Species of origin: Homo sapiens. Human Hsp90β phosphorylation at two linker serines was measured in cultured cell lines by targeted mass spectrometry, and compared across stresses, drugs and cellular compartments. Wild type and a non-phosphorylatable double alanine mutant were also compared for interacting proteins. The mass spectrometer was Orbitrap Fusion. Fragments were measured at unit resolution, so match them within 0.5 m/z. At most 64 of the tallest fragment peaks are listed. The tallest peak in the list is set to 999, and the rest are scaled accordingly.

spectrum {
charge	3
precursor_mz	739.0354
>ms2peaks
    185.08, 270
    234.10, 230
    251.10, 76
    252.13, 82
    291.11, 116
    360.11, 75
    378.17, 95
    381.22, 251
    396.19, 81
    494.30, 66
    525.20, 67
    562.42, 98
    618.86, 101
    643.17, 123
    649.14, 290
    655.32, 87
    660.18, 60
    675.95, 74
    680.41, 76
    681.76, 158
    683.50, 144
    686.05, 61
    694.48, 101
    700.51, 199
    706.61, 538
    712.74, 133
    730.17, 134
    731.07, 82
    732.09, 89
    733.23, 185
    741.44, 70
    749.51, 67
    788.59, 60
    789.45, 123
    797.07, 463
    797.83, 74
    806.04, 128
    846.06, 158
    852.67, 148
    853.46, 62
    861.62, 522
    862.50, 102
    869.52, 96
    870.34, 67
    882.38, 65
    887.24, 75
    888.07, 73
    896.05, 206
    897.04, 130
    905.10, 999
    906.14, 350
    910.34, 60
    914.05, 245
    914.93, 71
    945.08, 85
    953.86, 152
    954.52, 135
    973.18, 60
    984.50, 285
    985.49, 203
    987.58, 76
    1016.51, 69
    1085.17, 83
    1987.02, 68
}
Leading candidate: GDK(+8.01)SELNEIK(+8.01)ENQR(+10.01)S(+79.97)PVR(+10.01)
Posterior probability: 99%
Competing matches: none
PTMs: a heavy SILAC label on K3, a heavy SILAC label on K10, a heavy SILAC label on R14, phosphorylation on S15 and a heavy SILAC label on R18
Monoisotopic mass: 2214.0880 Da
Precursor error: -1.6 ppm
Bond coverage: 7 of 17
Source protein: Peptidyl-prolyl cis-trans isomerase G (PPIG, Q13427)
Protein positions: 383-400
Protein's organism: Homo sapiens
Annotated peaks:
185.08 y1
291.11 b3-H2O
378.17 b4-H2O
381.22 y3
396.19 b4
525.20 b5
562.42 y9-H3PO4++
618.86 y10-H3PO4++
681.76 y16+++
683.50 y11-H3PO4++
706.61 prec-H3PO4+++
733.23 prec-H2O+++
789.45 y12++
797.07 y13-H3PO4++
846.06 y13++
861.62 y14-H3PO4++
905.10 y15-H3PO4++
910.34 y14++
945.08 y15-H2O++
953.86 y15++
973.18 y16-H3PO4++
987.58 y8-H3PO4